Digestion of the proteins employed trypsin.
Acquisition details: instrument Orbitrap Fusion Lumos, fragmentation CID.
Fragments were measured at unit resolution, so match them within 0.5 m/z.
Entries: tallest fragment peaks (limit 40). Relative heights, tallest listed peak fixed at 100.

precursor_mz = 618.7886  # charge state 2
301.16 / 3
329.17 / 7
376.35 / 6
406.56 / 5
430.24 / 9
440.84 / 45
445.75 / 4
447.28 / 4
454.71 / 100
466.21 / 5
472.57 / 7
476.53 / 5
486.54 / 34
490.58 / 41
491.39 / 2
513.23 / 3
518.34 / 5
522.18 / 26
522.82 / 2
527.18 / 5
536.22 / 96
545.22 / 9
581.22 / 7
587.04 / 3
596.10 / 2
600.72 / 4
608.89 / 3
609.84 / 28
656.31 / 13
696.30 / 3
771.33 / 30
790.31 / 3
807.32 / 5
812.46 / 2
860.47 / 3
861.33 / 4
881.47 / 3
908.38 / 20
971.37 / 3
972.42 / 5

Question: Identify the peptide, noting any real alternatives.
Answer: (tmt)-AEPEDHYF - 99%

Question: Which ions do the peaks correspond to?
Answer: b1 301.16, y2 329.17, b2 430.24, b6^2+ 454.71, y3 466.21, b7^2+ 536.22, y4 581.22, prec-H2O^2+ 609.84, b4 656.31, b5 771.33, y6 807.32, b6 908.38

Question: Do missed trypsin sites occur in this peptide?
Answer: None were missed.

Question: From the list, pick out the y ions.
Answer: y2, y3, y4 and y6.